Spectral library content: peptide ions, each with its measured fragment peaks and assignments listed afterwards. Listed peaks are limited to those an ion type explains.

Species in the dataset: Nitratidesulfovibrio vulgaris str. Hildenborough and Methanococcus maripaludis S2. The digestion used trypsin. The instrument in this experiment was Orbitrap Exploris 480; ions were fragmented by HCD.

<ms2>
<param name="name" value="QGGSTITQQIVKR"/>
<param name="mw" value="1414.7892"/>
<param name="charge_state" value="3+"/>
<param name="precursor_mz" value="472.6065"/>
<x>101.071 169.061 175.120 186.088 187.145 215.140 230.114 377.736 402.286 413.180 436.771 466.603 493.314 515.371 526.264 543.837 643.428 771.487 872.537</x>
<h>42 24 52 18 29 20 38 20 47 24 100 51 47 77 22 32 75 38 58</h>
<label>"a1" "b2-NH3" "y1" "b2" "int. TI-CO" "int. TI" "int. TQ" "y6-NH3++" "y3" "b5-H2O" "y7++" "precursor-H2O+++" "y8++" "y4" "b6-H2O" "y9++" "y5" "y6" "y7"</label>
</ms2>
Match confidence: secure

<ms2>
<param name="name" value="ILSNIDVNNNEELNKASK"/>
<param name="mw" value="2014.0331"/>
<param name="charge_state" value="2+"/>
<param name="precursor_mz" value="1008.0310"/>
<x>199.181 202.083 227.176 234.145 305.183 315.168 410.239 428.252 430.195 433.277 513.342 541.336 547.321 656.365 660.407 737.872 755.435 789.452 794.408 851.429 886.431 894.945 918.493 951.484 999.025 999.516 1032.532 1146.582 1243.594 1260.624 1359.691 1457.694 1474.720 1587.810 1788.899</x>
<h>35 24 37 20 37 23 20 56 25 17 23 26 31 29 21 13 12 21 17 22 25 81 13 26 27 60 20 27 20 100 39 23 89 14 11</h>
<label>"a2" "int. SN" "b2" "y2" "y3" "int. LSN" "b4-H2O" "b4" "int. SNID" "y4" "a5" "b5" "y5" "b6" "y6" "y13++" "b7" "y7" "y14++" "y15++" "y16-NH3++" "y16++" "y8" "y17++" "precursor-H2O++" "precursor-NH3++" "y9" "y10" "y11-NH3" "y11" "y12" "y13-NH3" "y13" "y14" "y16"</label>
</ms2>
Match confidence: secure

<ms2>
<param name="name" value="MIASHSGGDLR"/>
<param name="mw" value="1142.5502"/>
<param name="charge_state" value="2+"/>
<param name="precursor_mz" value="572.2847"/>
<x>104.053 110.071 175.119 217.137 245.133 288.204 316.170 371.187 414.703 443.225 450.221 506.768 512.268 517.273 540.266 563.283 604.306 741.365 828.396 856.365 899.434</x>
<h>8 12 12 65 25 100 9 27 20 14 35 13 9 20 10 11 49 29 32 33 69</h>
<label>"imm M" "imm H" "y1" "a2" "b2" "y2" "b3" "y7++" "y8++" "y4-NH3" "y9++" "y10++" "a5" "y5" "b5" "precursor-H2O++" "y6" "y7" "y8" "b9" "y9"</label>
</ms2>
Match confidence: secure

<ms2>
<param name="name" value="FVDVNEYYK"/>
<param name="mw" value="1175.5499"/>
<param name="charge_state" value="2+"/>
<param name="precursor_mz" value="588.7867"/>
<x>120.081 129.102 136.075 147.113 219.149 244.094 247.145 310.176 362.172 407.155 458.188 473.241 716.324 815.388 930.422 1029.495</x>
<h>100 32 8 7 87 6 15 9 12 6 17 13 14 16 100 18</h>
<label>"imm F" "y1-H2O" "imm Y" "y1" "a2" "int. NE" "b2" "y2" "b3" "int. NEY" "int. DVNE" "y3" "y5" "y6" "y7" "y8"</label>
</ms2>
Match confidence: secure

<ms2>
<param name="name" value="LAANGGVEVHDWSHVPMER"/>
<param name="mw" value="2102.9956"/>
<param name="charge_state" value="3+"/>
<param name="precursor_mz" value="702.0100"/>
<x>110.072 157.134 175.120 185.129 186.088 256.167 532.257 616.956 631.326 647.296 696.832 752.341 761.353 768.386 810.889 839.398 855.416 867.910 916.418 924.931 951.936 960.449 987.453 995.966 1041.498 1156.527 1293.582 1392.645</x>
<h>10 48 13 63 6 10 100 7 20 26 17 7 26 14 11 25 18 52 11 42 16 60 9 24 23 19 24 6</h>
<label>"imm H" "a2" "y1" "b2" "int. AN" "b3" "y4" "y16+++" "y5" "y10++" "y11++" "y12-H2O++" "y12++" "y6" "y13++" "y14++" "y7" "y15++" "y16-NH3++" "y16++" "y17-NH3++" "y17++" "y18-NH3++" "y18++" "y8" "y9" "y10" "y11"</label>
</ms2>
Match confidence: secure